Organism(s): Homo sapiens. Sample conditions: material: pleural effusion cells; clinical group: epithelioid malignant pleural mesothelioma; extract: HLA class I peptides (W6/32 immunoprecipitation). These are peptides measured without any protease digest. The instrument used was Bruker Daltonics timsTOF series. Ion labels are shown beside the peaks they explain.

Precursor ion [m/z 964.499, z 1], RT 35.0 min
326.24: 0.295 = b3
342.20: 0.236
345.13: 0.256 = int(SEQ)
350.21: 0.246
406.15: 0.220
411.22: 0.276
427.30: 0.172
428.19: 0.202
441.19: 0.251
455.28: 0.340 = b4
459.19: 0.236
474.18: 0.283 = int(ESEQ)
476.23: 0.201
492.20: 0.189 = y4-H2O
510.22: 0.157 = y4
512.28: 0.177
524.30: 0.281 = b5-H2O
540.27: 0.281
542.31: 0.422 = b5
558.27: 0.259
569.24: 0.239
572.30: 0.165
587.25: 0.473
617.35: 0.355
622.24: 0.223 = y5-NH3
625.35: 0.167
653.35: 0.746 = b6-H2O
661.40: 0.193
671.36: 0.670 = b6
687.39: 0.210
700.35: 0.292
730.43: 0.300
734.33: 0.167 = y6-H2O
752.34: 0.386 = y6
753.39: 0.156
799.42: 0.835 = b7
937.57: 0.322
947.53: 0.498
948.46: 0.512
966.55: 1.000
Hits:
1. VLLESEQF: 0.99
Mods: none; Theoretical neutral mass: 963.4913 Da; Share of listed intensity explained: 41%; Bond coverage: 6 of 7; Protein's organism: Homo sapiens; Measured neutral mass: 963.492 Da; Order not shown by the fragments: V1-L2